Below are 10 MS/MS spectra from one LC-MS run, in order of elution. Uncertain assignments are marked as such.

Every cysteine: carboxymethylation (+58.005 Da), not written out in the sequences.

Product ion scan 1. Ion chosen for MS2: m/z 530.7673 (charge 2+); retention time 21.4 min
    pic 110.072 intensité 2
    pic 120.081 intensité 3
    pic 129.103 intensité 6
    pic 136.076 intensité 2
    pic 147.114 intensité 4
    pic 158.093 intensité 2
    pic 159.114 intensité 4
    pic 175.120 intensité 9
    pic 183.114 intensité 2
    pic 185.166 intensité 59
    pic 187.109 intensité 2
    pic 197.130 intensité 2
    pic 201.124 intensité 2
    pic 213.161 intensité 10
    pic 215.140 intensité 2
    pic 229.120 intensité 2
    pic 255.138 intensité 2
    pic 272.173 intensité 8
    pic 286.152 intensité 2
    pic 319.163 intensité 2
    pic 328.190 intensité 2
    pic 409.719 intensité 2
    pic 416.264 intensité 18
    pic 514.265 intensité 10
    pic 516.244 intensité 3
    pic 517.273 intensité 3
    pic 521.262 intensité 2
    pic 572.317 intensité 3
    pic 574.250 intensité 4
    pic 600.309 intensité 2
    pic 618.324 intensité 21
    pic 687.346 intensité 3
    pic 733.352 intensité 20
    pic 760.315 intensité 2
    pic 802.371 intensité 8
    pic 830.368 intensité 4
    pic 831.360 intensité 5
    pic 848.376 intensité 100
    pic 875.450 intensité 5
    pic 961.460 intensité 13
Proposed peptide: VIDDTNVT(fo)R, probability 85%
Annotated peaks:
    pic 110.072 intensité 2 <?>
    pic 120.081 intensité 3 <?>
    pic 129.103 intensité 6 <?>
    pic 136.076 intensité 2 <?>
    pic 147.114 intensité 4 <?>
    pic 158.093 intensité 2 <y1-NH3>
    pic 159.114 intensité 4 <?>
    pic 175.120 intensité 9 <y1>
    pic 183.114 intensité 2 <?>
    pic 185.166 intensité 59 <a2>
    pic 187.109 intensité 2 <?>
    pic 197.130 intensité 2 <?>
    pic 201.124 intensité 2 <int(ID-CO)>
    pic 213.161 intensité 10 <b2>
    pic 215.140 intensité 2 <?>
    pic 229.120 intensité 2 <int(ID)>
    pic 255.138 intensité 2 <?>
    pic 272.173 intensité 8 <?>
    pic 286.152 intensité 2 <y2-H2O>
    pic 319.163 intensité 2 <?>
    pic 328.190 intensité 2 <b3>
    pic 409.719 intensité 2 <?>
    pic 416.264 intensité 18 <?>
    pic 514.265 intensité 10 <?>
    pic 516.244 intensité 3 <?>
    pic 517.273 intensité 3 <y4>
    pic 521.262 intensité 2 <?>
    pic 572.317 intensité 3 <?>
    pic 574.250 intensité 4 <?>
    pic 600.309 intensité 2 <y5-H2O>
    pic 618.324 intensité 21 <y5>
    pic 687.346 intensité 3 <?>
    pic 733.352 intensité 20 <y6>
    pic 760.315 intensité 2 <?>
    pic 802.371 intensité 8 <?>
    pic 830.368 intensité 4 <y7-H2O>
    pic 831.360 intensité 5 <y7-NH3>
    pic 848.376 intensité 100 <y7>
    pic 875.450 intensité 5 <?>
    pic 961.460 intensité 13 <y8>

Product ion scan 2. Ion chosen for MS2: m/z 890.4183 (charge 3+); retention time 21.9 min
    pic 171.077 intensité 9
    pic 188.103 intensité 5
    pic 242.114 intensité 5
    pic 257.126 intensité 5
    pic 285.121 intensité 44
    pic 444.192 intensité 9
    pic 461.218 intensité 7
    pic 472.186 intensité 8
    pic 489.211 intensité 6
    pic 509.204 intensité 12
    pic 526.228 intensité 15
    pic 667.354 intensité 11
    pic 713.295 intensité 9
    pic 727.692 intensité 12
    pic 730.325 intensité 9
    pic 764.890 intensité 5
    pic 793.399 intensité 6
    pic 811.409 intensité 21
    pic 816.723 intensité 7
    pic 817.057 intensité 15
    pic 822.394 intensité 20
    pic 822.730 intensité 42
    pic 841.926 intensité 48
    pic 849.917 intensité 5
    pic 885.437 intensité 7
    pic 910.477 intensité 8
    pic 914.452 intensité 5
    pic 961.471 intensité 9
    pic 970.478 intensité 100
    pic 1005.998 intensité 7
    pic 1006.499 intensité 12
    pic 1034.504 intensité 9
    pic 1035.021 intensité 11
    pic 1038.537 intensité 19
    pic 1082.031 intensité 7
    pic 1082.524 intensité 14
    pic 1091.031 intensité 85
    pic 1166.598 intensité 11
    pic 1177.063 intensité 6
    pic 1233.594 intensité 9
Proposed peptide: GFP(ox)GNP(ox)GAP(ox)GSPGPAGHQGAVGSP(ox)GPAGPR, probability 30%
Annotated peaks:
    pic 171.077 intensité 9 <int(P(ox)G)>
    pic 188.103 intensité 5 <?>
    pic 242.114 intensité 5 <int(P(ox)GA)>
    pic 257.126 intensité 5 <int(QGA)>
    pic 285.121 intensité 44 <int(P(ox)GN)>
    pic 444.192 intensité 9 <?>
    pic 461.218 intensité 7 <a5>
    pic 472.186 intensité 8 <b5-NH3>
    pic 489.211 intensité 6 <b5>
    pic 509.204 intensité 12 <?>
    pic 526.228 intensité 15 <int(P(ox)GNP(ox)GA)>
    pic 667.354 intensité 11 <y7>
    pic 713.295 intensité 9 <b8-NH3>
    pic 727.692 intensité 12 <?>
    pic 730.325 intensité 9 <b8>
    pic 764.890 intensité 5 <y17++>
    pic 793.399 intensité 6 <y18++>
    pic 811.409 intensité 21 <y9>
    pic 816.723 intensité 7 <?>
    pic 817.057 intensité 15 <?>
    pic 822.394 intensité 20 <y28+++>
    pic 822.730 intensité 42 <y28+++ M+1>
    pic 841.926 intensité 48 <y19++>
    pic 849.917 intensité 5 <?>
    pic 885.437 intensité 7 <y20++>
    pic 910.477 intensité 8 <y10>
    pic 914.452 intensité 5 <?>
    pic 961.471 intensité 9 <y22-H2O++>
    pic 970.478 intensité 100 <y22++>
    pic 1005.998 intensité 7 <y23++>
    pic 1006.499 intensité 12 <y23++ M+1>
    pic 1034.504 intensité 9 <y24++>
    pic 1035.021 intensité 11 <?>
    pic 1038.537 intensité 19 <y12>
    pic 1082.031 intensité 7 <y25-H2O++>
    pic 1082.524 intensité 14 <y25-NH3++>
    pic 1091.031 intensité 85 <y25++>
    pic 1166.598 intensité 11 <y13>
    pic 1177.063 intensité 6 <?>
    pic 1233.594 intensité 9 <?>

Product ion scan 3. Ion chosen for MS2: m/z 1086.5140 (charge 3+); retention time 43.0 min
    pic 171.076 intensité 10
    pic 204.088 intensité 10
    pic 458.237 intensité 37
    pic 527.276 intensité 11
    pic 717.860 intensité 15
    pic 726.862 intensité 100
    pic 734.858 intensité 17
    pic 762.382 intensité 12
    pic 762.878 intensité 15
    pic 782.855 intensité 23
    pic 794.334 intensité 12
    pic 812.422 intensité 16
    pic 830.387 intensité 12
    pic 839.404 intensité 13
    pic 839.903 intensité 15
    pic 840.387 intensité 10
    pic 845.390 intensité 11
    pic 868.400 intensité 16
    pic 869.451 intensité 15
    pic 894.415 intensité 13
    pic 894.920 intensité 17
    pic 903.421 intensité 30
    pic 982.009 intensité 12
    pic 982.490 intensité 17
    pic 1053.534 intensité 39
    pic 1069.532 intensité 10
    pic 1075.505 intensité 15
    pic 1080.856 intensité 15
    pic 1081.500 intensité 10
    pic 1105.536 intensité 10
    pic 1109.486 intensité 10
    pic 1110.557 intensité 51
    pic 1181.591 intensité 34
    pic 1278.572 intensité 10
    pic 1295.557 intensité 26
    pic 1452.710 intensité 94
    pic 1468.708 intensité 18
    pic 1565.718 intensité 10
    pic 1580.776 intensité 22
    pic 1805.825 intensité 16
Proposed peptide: GP(ox)SGP(ox)P(ox)GPDGNKGEP(ox)GVLGAP(ox)GTAGPSGPSGLPGER, probability 20%; else GP(ox)SGPP(ox)GP(ox)DGNKGEP(ox)GVLGAP(ox)GTAGPSGPSGLPGER, probability 20%
Localization is not certain.
Annotated peaks (best match):
    pic 171.076 intensité 10 <b2>
    pic 204.088 intensité 10 <?>
    pic 458.237 intensité 37 <y4>
    pic 527.276 intensité 11 <y11++>
    pic 717.860 intensité 15 <y16-H2O++>
    pic 726.862 intensité 100 <y16++>
    pic 734.858 intensité 17 <?>
    pic 762.382 intensité 12 <y17++>
    pic 762.878 intensité 15 <y17++ M+1>
    pic 782.855 intensité 23 <b17++>
    pic 794.334 intensité 12 <?>
    pic 812.422 intensité 16 <y8>
    pic 830.387 intensité 12 <b18-H2O++>
    pic 839.404 intensité 13 <b18++>
    pic 839.903 intensité 15 <b18++ M+1>
    pic 840.387 intensité 10 <?>
    pic 845.390 intensité 11 <?>
    pic 868.400 intensité 16 <?>
    pic 869.451 intensité 15 <y9>
    pic 894.415 intensité 13 <b20-H2O++>
    pic 894.920 intensité 17 <b20-NH3++>
    pic 903.421 intensité 30 <b20++>
    pic 982.009 intensité 12 <y22++>
    pic 982.490 intensité 17 <?>
    pic 1053.534 intensité 39 <y11>
    pic 1069.532 intensité 10 <?>
    pic 1075.505 intensité 15 <?>
    pic 1080.856 intensité 15 <precursor-NH3+++>
    pic 1081.500 intensité 10 <a12>
    pic 1105.536 intensité 10 <?>
    pic 1109.486 intensité 10 <b12>
    pic 1110.557 intensité 51 <y12>
    pic 1181.591 intensité 34 <y13>
    pic 1278.572 intensité 10 <?>
    pic 1295.557 intensité 26 <b14>
    pic 1452.710 intensité 94 <y16>
    pic 1468.708 intensité 18 <b34-H2O++>
    pic 1565.718 intensité 10 <?>
    pic 1580.776 intensité 22 <y18>
    pic 1805.825 intensité 16 <b20>

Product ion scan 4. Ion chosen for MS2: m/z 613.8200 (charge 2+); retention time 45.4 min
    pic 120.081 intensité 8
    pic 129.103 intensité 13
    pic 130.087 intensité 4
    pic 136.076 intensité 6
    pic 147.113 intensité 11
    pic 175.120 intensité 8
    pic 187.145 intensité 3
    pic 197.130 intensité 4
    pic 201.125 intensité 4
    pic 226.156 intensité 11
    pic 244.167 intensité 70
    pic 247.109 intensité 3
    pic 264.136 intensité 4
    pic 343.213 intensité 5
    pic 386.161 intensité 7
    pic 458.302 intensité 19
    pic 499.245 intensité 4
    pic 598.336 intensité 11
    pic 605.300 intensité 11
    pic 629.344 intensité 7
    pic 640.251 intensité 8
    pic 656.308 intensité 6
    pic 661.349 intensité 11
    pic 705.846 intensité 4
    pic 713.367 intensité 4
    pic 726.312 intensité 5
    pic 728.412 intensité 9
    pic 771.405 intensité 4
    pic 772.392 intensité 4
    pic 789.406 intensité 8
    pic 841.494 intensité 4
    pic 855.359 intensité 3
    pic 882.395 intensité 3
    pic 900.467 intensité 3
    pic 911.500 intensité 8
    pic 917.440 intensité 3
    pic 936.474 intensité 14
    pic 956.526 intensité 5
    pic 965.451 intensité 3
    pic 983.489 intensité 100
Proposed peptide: (fo)-EIDLVNRDPK, probability 85%
Annotated peaks:
    pic 120.081 intensité 8 <?>
    pic 129.103 intensité 13 <y1-H2O>
    pic 130.087 intensité 4 <y1-NH3>
    pic 136.076 intensité 6 <?>
    pic 147.113 intensité 11 <y1>
    pic 175.120 intensité 8 <?>
    pic 187.145 intensité 3 <?>
    pic 197.130 intensité 4 <?>
    pic 201.125 intensité 4 <?>
    pic 226.156 intensité 11 <y2-H2O>
    pic 244.167 intensité 70 <y2>
    pic 247.109 intensité 3 <?>
    pic 264.136 intensité 4 <?>
    pic 343.213 intensité 5 <?>
    pic 386.161 intensité 7 <b3>
    pic 458.302 intensité 19 <?>
    pic 499.245 intensité 4 <b4>
    pic 598.336 intensité 11 <?>
    pic 605.300 intensité 11 <?>
    pic 629.344 intensité 7 <y5>
    pic 640.251 intensité 8 <?>
    pic 656.308 intensité 6 <?>
    pic 661.349 intensité 11 <?>
    pic 705.846 intensité 4 <?>
    pic 713.367 intensité 4 <?>
    pic 726.312 intensité 5 <?>
    pic 728.412 intensité 9 <y6>
    pic 771.405 intensité 4 <?>
    pic 772.392 intensité 4 <?>
    pic 789.406 intensité 8 <?>
    pic 841.494 intensité 4 <y7>
    pic 855.359 intensité 3 <?>
    pic 882.395 intensité 3 <?>
    pic 900.467 intensité 3 <?>
    pic 911.500 intensité 8 <?>
    pic 917.440 intensité 3 <?>
    pic 936.474 intensité 14 <?>
    pic 956.526 intensité 5 <y8>
    pic 965.451 intensité 3 <?>
    pic 983.489 intensité 100 <b8>

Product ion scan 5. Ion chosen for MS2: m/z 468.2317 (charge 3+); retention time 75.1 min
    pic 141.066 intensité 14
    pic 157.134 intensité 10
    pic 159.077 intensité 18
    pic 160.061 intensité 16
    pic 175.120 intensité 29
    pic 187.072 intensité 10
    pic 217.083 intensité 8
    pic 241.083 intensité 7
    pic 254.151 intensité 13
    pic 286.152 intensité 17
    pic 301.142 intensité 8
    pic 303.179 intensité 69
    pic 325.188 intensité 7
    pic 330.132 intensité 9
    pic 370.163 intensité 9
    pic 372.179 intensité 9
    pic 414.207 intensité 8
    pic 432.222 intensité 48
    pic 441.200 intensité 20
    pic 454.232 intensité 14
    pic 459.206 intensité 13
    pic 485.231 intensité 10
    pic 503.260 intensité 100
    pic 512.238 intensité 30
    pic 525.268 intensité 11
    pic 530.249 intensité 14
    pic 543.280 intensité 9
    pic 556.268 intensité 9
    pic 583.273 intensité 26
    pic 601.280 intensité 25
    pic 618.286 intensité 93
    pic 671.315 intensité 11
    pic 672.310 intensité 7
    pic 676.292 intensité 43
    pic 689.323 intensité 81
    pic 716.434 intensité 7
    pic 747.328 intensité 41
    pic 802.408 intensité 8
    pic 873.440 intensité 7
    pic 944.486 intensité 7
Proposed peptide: ASLET(fo)AIADAEQR, probability 70%; else (fo)-ASLETAIADAEQR, probability 15%
Localization is not certain.
Annotated peaks (best match):
    pic 141.066 intensité 14 <b2-H2O>
    pic 157.134 intensité 10 <?>
    pic 159.077 intensité 18 <b2>
    pic 160.061 intensité 16 <?>
    pic 175.120 intensité 29 <y1>
    pic 187.072 intensité 10 <int(AD)>
    pic 217.083 intensité 8 <?>
    pic 241.083 intensité 7 <?>
    pic 254.151 intensité 13 <b3-H2O>
    pic 286.152 intensité 17 <y2-NH3>
    pic 301.142 intensité 8 <?>
    pic 303.179 intensité 69 <y2>
    pic 325.188 intensité 7 <?>
    pic 330.132 intensité 9 <int(ET(fo)A)>
    pic 370.163 intensité 9 <?>
    pic 372.179 intensité 9 <int(LET(fo))>
    pic 414.207 intensité 8 <y3-H2O>
    pic 432.222 intensité 48 <y3>
    pic 441.200 intensité 20 <?>
    pic 454.232 intensité 14 <?>
    pic 459.206 intensité 13 <?>
    pic 485.231 intensité 10 <?>
    pic 503.260 intensité 100 <y4>
    pic 512.238 intensité 30 <b5-H2O>
    pic 525.268 intensité 11 <?>
    pic 530.249 intensité 14 <b5>
    pic 543.280 intensité 9 <?>
    pic 556.268 intensité 9 <?>
    pic 583.273 intensité 26 <b6-H2O>
    pic 601.280 intensité 25 <b6>
    pic 618.286 intensité 93 <y5>
    pic 671.315 intensité 11 <y6-H2O>
    pic 672.310 intensité 7 <?>
    pic 676.292 intensité 43 <?>
    pic 689.323 intensité 81 <y6>
    pic 716.434 intensité 7 <?>
    pic 747.328 intensité 41 <?>
    pic 802.408 intensité 8 <y7>
    pic 873.440 intensité 7 <y8>
    pic 944.486 intensité 7 <?>

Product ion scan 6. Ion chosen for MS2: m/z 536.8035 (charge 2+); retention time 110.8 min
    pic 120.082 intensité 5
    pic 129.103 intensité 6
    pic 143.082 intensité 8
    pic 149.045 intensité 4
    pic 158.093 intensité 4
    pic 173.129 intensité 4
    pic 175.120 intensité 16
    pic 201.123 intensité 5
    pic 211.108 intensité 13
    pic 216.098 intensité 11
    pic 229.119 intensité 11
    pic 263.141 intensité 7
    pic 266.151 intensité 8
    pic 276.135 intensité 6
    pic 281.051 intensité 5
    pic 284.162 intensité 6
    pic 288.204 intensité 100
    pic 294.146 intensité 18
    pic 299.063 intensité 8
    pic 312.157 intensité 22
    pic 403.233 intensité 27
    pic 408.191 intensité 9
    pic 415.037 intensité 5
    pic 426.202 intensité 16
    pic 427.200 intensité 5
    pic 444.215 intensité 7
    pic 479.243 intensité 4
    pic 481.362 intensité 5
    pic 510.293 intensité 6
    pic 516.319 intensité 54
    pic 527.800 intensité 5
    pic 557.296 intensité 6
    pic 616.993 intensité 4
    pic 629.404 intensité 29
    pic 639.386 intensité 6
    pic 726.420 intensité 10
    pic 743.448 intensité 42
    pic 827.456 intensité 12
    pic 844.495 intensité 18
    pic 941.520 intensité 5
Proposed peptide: (fo)-ISTNILDLR, probability 85%
Annotated peaks:
    pic 120.082 intensité 5 <?>
    pic 129.103 intensité 6 <?>
    pic 143.082 intensité 8 <?>
    pic 149.045 intensité 4 <?>
    pic 158.093 intensité 4 <y1-NH3>
    pic 173.129 intensité 4 <?>
    pic 175.120 intensité 16 <y1>
    pic 201.123 intensité 5 <a2>
    pic 211.108 intensité 13 <b2-H2O>
    pic 216.098 intensité 11 <int(TN)>
    pic 229.119 intensité 11 <b2>
    pic 263.141 intensité 7 <?>
    pic 266.151 intensité 8 <?>
    pic 276.135 intensité 6 <?>
    pic 281.051 intensité 5 <?>
    pic 284.162 intensité 6 <?>
    pic 288.204 intensité 100 <y2>
    pic 294.146 intensité 18 <?>
    pic 299.063 intensité 8 <?>
    pic 312.157 intensité 22 <b3-H2O>
    pic 403.233 intensité 27 <y3>
    pic 408.191 intensité 9 <?>
    pic 415.037 intensité 5 <?>
    pic 426.202 intensité 16 <b4-H2O>
    pic 427.200 intensité 5 <?>
    pic 444.215 intensité 7 <b4>
    pic 479.243 intensité 4 <?>
    pic 481.362 intensité 5 <?>
    pic 510.293 intensité 6 <?>
    pic 516.319 intensité 54 <y4>
    pic 527.800 intensité 5 <precursor-H2O++>
    pic 557.296 intensité 6 <b5>
    pic 616.993 intensité 4 <?>
    pic 629.404 intensité 29 <y5>
    pic 639.386 intensité 6 <?>
    pic 726.420 intensité 10 <y6-NH3>
    pic 743.448 intensité 42 <y6>
    pic 827.456 intensité 12 <?>
    pic 844.495 intensité 18 <y7>
    pic 941.520 intensité 5 <?>

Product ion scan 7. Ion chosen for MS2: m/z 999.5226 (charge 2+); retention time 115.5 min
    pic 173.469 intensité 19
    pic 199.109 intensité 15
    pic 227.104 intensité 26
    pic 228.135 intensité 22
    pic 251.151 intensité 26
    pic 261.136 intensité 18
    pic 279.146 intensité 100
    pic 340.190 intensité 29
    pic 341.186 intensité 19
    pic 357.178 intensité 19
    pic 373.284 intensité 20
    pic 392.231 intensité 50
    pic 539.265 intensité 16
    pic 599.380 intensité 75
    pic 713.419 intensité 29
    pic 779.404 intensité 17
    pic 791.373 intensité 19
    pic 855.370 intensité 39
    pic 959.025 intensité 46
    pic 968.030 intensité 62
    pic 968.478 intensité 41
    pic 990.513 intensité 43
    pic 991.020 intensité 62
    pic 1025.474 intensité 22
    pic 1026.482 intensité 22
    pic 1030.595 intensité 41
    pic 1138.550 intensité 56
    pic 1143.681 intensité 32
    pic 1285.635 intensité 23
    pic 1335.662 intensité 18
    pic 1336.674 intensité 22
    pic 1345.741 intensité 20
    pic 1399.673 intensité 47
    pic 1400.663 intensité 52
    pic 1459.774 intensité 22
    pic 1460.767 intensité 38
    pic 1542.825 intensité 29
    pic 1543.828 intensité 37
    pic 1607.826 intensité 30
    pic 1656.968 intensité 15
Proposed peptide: (fo)-IHLM(ox)NSDIGLFNPELLK, probability 80%
Annotated peaks:
    pic 173.469 intensité 19 <?>
    pic 199.109 intensité 15 <int(PE-CO)>
    pic 227.104 intensité 26 <int(PE)>
    pic 228.135 intensité 22 <?>
    pic 251.151 intensité 26 <a2>
    pic 261.136 intensité 18 <b2-H2O>
    pic 279.146 intensité 100 <b2>
    pic 340.190 intensité 29 <int(PEL)>
    pic 341.186 intensité 19 <?>
    pic 357.178 intensité 19 <?>
    pic 373.284 intensité 20 <y3>
    pic 392.231 intensité 50 <b3>
    pic 539.265 intensité 16 <b4>
    pic 599.380 intensité 75 <y5>
    pic 713.419 intensité 29 <y6>
    pic 779.404 intensité 17 <?>
    pic 791.373 intensité 19 <b7-CH4SO>
    pic 855.370 intensité 39 <b7>
    pic 959.025 intensité 46 <?>
    pic 968.030 intensité 62 <?>
    pic 968.478 intensité 41 <?>
    pic 990.513 intensité 43 <precursor-H2O++>
    pic 991.020 intensité 62 <precursor-NH3++>
    pic 1025.474 intensité 22 <b9>
    pic 1026.482 intensité 22 <b9 M+1>
    pic 1030.595 intensité 41 <y9>
    pic 1138.550 intensité 56 <b10>
    pic 1143.681 intensité 32 <y10>
    pic 1285.635 intensité 23 <b11>
    pic 1335.662 intensité 18 <?>
    pic 1336.674 intensité 22 <?>
    pic 1345.741 intensité 20 <y12>
    pic 1399.673 intensité 47 <b12>
    pic 1400.663 intensité 52 <?>
    pic 1459.774 intensité 22 <y13>
    pic 1460.767 intensité 38 <y13 M+1>
    pic 1542.825 intensité 29 <y14-CH4SO>
    pic 1543.828 intensité 37 <y14-CH4SO M+1>
    pic 1607.826 intensité 30 <?>
    pic 1656.968 intensité 15 <?>

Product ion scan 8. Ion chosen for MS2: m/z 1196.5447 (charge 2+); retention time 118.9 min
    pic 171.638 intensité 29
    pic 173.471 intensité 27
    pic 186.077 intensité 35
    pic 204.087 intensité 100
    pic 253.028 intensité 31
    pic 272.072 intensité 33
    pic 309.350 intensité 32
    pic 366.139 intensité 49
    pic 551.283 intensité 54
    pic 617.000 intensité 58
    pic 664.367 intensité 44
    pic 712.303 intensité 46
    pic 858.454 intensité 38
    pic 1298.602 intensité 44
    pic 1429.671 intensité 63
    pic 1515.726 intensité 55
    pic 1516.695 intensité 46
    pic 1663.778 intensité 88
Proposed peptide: ADGANSNVFSMFEQTQ(deam)IQEFK, probability 50%; else ADGANSNVFSMFEQ(deam)TQIQEFK, probability 35%
Localization is not certain.
Annotated peaks (best match):
    pic 171.638 intensité 29 <?>
    pic 173.471 intensité 27 <?>
    pic 186.077 intensité 35 <?>
    pic 204.087 intensité 100 <?>
    pic 253.028 intensité 31 <?>
    pic 272.072 intensité 33 <?>
    pic 309.350 intensité 32 <?>
    pic 366.139 intensité 49 <?>
    pic 551.283 intensité 54 <y4>
    pic 617.000 intensité 58 <?>
    pic 664.367 intensité 44 <y5>
    pic 712.303 intensité 46 <b8-NH3>
    pic 858.454 intensité 38 <?>
    pic 1298.602 intensité 44 <?>
    pic 1429.671 intensité 63 <y11>
    pic 1515.726 intensité 55 <?>
    pic 1516.695 intensité 46 <y12>
    pic 1663.778 intensité 88 <y13>

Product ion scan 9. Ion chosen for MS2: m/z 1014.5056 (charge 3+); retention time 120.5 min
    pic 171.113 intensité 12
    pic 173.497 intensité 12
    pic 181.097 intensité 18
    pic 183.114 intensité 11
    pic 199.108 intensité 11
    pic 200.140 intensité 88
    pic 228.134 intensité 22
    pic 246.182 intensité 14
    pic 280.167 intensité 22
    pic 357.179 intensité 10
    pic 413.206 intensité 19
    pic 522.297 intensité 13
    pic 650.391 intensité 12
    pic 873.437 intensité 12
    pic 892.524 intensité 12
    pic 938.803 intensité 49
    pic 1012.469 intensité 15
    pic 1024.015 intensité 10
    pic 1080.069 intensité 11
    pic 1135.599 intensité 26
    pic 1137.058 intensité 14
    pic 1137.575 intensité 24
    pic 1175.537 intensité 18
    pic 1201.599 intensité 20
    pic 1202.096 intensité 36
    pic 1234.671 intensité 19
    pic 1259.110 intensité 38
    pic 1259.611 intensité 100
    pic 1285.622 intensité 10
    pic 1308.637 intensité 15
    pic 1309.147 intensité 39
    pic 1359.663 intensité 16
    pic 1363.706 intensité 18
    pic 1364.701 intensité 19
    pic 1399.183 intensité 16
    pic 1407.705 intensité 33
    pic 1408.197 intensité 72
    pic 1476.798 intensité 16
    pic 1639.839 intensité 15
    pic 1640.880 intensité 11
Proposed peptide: NIPTVN(deam)ENLENYYLEVNELEKFEVK, probability 45%; else NIPTVNEN(deam)LENYYLEVNELEKFEVK, probability 25%; else NIPTVNENLEN(deam)YYLEVNELEKFEVK, probability 25%
Localization is not certain.
Annotated peaks (best match):
    pic 171.113 intensité 12 <int(PT-CO)>
    pic 173.497 intensité 12 <?>
    pic 181.097 intensité 18 <int(PT-H2O)>
    pic 183.114 intensité 11 <?>
    pic 199.108 intensité 11 <int(PT)>
    pic 200.140 intensité 88 <a2>
    pic 228.134 intensité 22 <b2>
    pic 246.182 intensité 14 <y2>
    pic 280.167 intensité 22 <?>
    pic 357.179 intensité 10 <int(ENL)>
    pic 413.206 intensité 19 <int(PTVN(deam))>
    pic 522.297 intensité 13 <y4>
    pic 650.391 intensité 12 <y5>
    pic 873.437 intensité 12 <?>
    pic 892.524 intensité 12 <y7>
    pic 938.803 intensité 49 <y23+++>
    pic 1012.469 intensité 15 <?>
    pic 1024.015 intensité 10 <?>
    pic 1080.069 intensité 11 <y17++>
    pic 1135.599 intensité 26 <y9>
    pic 1137.058 intensité 14 <y18++>
    pic 1137.575 intensité 24 <?>
    pic 1175.537 intensité 18 <?>
    pic 1201.599 intensité 20 <y19++>
    pic 1202.096 intensité 36 <y19++ M+1>
    pic 1234.671 intensité 19 <y10>
    pic 1259.110 intensité 38 <y20++>
    pic 1259.611 intensité 100 <y20++ M+1>
    pic 1285.622 intensité 10 <?>
    pic 1308.637 intensité 15 <y21++>
    pic 1309.147 intensité 39 <y21++ M+1>
    pic 1359.663 intensité 16 <?>
    pic 1363.706 intensité 18 <y11>
    pic 1364.701 intensité 19 <y11 M+1>
    pic 1399.183 intensité 16 <y23-NH3++>
    pic 1407.705 intensité 33 <y23++>
    pic 1408.197 intensité 72 <y23++ M+1>
    pic 1476.798 intensité 16 <y12>
    pic 1639.839 intensité 15 <y13>
    pic 1640.880 intensité 11 <?>

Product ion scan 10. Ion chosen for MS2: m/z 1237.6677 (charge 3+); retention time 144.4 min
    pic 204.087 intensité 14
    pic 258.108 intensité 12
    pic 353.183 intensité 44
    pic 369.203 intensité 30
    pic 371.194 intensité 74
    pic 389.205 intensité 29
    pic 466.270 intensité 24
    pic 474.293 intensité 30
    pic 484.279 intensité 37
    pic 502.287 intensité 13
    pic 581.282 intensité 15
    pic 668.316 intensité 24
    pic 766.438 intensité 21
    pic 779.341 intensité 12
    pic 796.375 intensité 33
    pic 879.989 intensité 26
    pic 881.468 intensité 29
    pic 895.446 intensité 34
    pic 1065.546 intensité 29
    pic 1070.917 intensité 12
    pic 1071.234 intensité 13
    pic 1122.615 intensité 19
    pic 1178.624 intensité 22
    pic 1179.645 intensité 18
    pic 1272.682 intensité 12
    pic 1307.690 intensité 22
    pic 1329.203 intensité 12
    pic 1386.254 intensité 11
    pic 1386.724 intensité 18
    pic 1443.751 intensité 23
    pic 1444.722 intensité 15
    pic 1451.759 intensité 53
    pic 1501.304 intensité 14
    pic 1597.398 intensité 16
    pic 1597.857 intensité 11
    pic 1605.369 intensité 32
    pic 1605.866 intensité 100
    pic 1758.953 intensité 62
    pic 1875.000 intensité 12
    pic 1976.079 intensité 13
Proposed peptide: LSSTIPLLNDIVDLQ(deam)ITDPQLLELGLVQSPDGHR, probability 60%; else LSSTIPLLN(deam)DIVDLQITDPQLLELGLVQSPDGHR, probability 15%
Localization is not certain.
Annotated peaks (best match):
    pic 204.087 intensité 14 <?>
    pic 258.108 intensité 12 <?>
    pic 353.183 intensité 44 <?>
    pic 369.203 intensité 30 <y3>
    pic 371.194 intensité 74 <b4-H2O>
    pic 389.205 intensité 29 <b4>
    pic 466.270 intensité 24 <?>
    pic 474.293 intensité 30 <a5>
    pic 484.279 intensité 37 <b5-H2O>
    pic 502.287 intensité 13 <b5>
    pic 581.282 intensité 15 <y5>
    pic 668.316 intensité 24 <y6>
    pic 766.438 intensité 21 <?>
    pic 779.341 intensité 12 <y7-NH3>
    pic 796.375 intensité 33 <y7>
    pic 879.989 intensité 26 <y16++>
    pic 881.468 intensité 29 <?>
    pic 895.446 intensité 34 <y8>
    pic 1065.546 intensité 29 <y10>
    pic 1070.917 intensité 12 <?>
    pic 1071.234 intensité 13 <?>
    pic 1122.615 intensité 19 <?>
    pic 1178.624 intensité 22 <y11>
    pic 1179.645 intensité 18 <?>
    pic 1272.682 intensité 12 <y23++>
    pic 1307.690 intensité 22 <y12>
    pic 1329.203 intensité 12 <y24++>
    pic 1386.254 intensité 11 <?>
    pic 1386.724 intensité 18 <y25++>
    pic 1443.751 intensité 23 <y26++>
    pic 1444.722 intensité 15 <?>
    pic 1451.759 intensité 53 <?>
    pic 1501.304 intensité 14 <?>
    pic 1597.398 intensité 16 <?>
    pic 1597.857 intensité 11 <?>
    pic 1605.369 intensité 32 <y29++>
    pic 1605.866 intensité 100 <b15-H2O>
    pic 1758.953 intensité 62 <y16>
    pic 1875.000 intensité 12 <?>
    pic 1976.079 intensité 13 <?>

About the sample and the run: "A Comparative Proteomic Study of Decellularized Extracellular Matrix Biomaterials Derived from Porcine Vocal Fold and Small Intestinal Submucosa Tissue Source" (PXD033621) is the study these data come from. The sample comes from Sus scrofa. The study compares the proteomes of decellularized extracellular matrix (dECM) biomaterials from two porcine tissue sources. Native vocal fold tissue, vocal fold dECM, and a commercial small intestinal submucosa dECM were each analysed in six runs. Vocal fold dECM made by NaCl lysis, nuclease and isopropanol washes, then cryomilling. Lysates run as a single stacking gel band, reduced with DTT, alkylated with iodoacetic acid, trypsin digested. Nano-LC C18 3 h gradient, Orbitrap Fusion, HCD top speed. Conditions of this sample: material: vocal fold; treatment: decellularized. Protein cleavage by trypsin. Analysis was carried out on Orbitrap Fusion.